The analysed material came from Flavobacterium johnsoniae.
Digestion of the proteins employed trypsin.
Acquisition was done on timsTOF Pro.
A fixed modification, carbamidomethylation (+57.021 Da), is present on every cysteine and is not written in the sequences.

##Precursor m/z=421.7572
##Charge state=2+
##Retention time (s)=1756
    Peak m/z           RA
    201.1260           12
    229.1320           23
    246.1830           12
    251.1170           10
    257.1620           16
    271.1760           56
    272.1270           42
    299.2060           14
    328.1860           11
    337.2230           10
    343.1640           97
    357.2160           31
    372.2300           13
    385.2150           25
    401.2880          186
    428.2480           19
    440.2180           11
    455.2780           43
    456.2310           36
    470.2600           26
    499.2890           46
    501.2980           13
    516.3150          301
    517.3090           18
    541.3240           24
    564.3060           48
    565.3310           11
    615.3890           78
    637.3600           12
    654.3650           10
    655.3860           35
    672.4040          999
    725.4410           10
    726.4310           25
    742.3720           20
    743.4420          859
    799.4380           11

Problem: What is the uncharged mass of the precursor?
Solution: It comes to 841.500 Da, via (m/z − 1.00728) × 2.

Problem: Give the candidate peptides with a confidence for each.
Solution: VAGVDIIR, probability 99%

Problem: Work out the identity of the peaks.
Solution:
271.1760 → y2-NH3
272.1270 → internal-GVD
328.1860 → internal-VDI
343.1640 → internal-AGVD
401.2880 → y3
499.2890 → y4-NH3
516.3150 → y4
615.3890 → y5
672.4040 → y6
743.4420 → y7

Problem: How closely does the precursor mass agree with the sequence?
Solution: Since the calculated m/z is 421.7584, the error works out to -2.7 ppm.